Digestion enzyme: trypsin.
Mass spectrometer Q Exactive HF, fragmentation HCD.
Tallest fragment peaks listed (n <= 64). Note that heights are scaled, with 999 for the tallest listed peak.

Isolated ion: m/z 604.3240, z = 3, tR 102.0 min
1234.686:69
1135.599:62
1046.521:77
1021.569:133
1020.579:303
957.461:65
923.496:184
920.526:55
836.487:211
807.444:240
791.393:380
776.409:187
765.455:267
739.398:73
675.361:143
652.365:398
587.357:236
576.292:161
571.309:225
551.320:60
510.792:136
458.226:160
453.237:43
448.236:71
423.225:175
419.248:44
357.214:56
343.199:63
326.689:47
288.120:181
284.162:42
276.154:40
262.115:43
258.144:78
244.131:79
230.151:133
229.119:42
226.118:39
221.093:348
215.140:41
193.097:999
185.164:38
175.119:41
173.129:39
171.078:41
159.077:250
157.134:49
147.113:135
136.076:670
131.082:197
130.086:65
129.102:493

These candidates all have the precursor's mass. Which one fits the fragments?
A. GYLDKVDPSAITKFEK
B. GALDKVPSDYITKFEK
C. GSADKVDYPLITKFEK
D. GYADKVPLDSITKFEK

GYLDKVDPSAITKFEK, labeled A.

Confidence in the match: near certain
Interpreted peaks:
- a2, 193.097
- Y immonium, 136.076
- y1-H2O, 129.102
- y5, 652.365
- b7, 791.393
- b2, 221.093
- y9, 1020.579
- y6, 765.455
- b11-H2O^2, 571.309
- y7, 836.487
- y3, 423.225
- y9^2, 510.792
- y1, 147.113
- internal TK, 230.151
- internal DK, 244.131
- y2-H2O, 258.144
- b10, 1046.521
- y13^2, 739.398
- y11, 1234.686
- y1-NH3, 130.086
- b9-H2O, 957.461
- internal DKV, 343.199
- y10, 1135.599
- y4, 551.320
- internal LDK, 357.214
- y5^2, 326.689
- internal LD, 229.119
- internal IT, 215.140
- y2, 276.154
Probably mixed in: SAEIGYPVMLK, charge 2, m/z 604.32; its peaks: b2 159.077, b3 288.120, b5 458.226, y5 587.357, y7 807.444, y8 920.526